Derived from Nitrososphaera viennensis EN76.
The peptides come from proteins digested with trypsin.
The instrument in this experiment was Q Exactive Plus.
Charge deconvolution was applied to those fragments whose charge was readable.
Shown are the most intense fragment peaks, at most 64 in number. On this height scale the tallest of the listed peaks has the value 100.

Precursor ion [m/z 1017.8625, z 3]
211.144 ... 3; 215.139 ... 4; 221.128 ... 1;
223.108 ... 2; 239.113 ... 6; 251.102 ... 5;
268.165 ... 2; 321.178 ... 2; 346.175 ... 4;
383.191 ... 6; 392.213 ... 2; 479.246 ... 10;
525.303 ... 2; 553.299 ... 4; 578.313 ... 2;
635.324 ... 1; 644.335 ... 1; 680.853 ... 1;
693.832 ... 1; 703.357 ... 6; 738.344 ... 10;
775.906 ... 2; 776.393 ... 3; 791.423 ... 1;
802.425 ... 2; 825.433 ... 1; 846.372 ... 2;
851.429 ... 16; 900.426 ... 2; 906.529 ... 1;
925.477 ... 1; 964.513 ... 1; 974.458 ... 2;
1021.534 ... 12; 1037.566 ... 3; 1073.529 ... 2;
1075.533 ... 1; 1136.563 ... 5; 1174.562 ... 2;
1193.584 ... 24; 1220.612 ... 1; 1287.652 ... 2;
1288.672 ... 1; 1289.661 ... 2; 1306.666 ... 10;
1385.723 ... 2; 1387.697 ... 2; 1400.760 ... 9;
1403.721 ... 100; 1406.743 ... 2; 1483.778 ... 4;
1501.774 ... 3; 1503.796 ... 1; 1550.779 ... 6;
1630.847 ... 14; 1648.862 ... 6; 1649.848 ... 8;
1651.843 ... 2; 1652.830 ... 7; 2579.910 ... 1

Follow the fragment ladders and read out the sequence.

From precursor m/z 1017.8625 and charge 3+, the neutral mass comes to 3050.566 Da.

y series from the C-terminal end, starting value H2O + H+ (19.018):
y? 321.178: +302.160 = a gap of unknown composition
y? 392.213: +71.035 = A
y? 479.246: +87.033 = S
y? 578.313: +99.067 = V
y? 738.344: +160.031 = C(+57.02)
y? 851.429: +113.085 = L/I
y? 964.513: +113.084 = L/I
y? 1021.534: +57.021 = G
y? 1136.563: +115.029 = D
y? 1193.584: +57.021 = G
y? 1306.666: +113.082 = L/I
y? 1403.721: +97.055 = P
y? 1550.779: +147.058 = F
y? 1651.843: +101.064 = T
How far from the last y ion to MH+? 1399.73 = a gap of unknown composition

b-ion ladder, read starting at the N-terminus, from a single proton (1.007):
b2 251.102: +250.095 = a gap, perhaps S + Y
b? 846.372: +595.270 = a gap of unknown composition
b? 974.458: +128.086 = K
b? 1073.529: +99.071 = V
b? 1174.562: +101.033 = T
b? 1287.652: +113.090 = L/I
b? 1501.774: +214.122 = a gap, perhaps L/I + T

From b 1287.652, y 1651.843 and the neutral mass: 113.09 = L/I

Result: {250.095}{595.270}KVTLLTFPLGDGLLC[Carbamidomethyl]VSA{302.160}, incomplete where a mass is shown. I and L are not distinguished.

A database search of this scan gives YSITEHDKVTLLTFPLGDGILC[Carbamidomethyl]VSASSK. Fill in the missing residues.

250.095 = YS (calculated 250.095)
595.270 = ITEHD (calculated 595.260)
302.160 = SSK (calculated 302.159)
Total: 3050.563 Da calculated, 3050.566 Da from the precursor.

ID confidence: 99%
Identified fragments: int(PL) at 211.144 | int(IT) at 215.139 | a2 at 223.108 | b2 at 251.102 | int(PLG) at 268.165 | y3 at 321.178 | b3-H2O at 346.175 | int(PLGD) at 383.191 | y4 at 392.213 | y5 at 479.246 | int(PLGDGI) at 553.299 | y6 at 578.313 | b11-H2O²⁺ at 635.324 | b11²⁺ at 644.335 | y7 at 738.344 | y15²⁺ at 775.906 | b7 at 846.372 | y8 at 851.429 | y9 at 964.513 | b8 at 974.458 | y10 at 1021.534 | b9 at 1073.529 | y11 at 1136.563 | b10 at 1174.562 | y12 at 1193.584 | b11 at 1287.652 | y13-H2O at 1288.672 | y13-NH3 at 1289.661 | y13 at 1306.666 | y14-H2O at 1385.723 | b12 at 1400.760 | y14 at 1403.721 | b13-H2O at 1483.778 | b13 at 1501.774 | y15 at 1550.779 | b14-H2O at 1630.847 | b14 at 1648.862 | y16 at 1651.843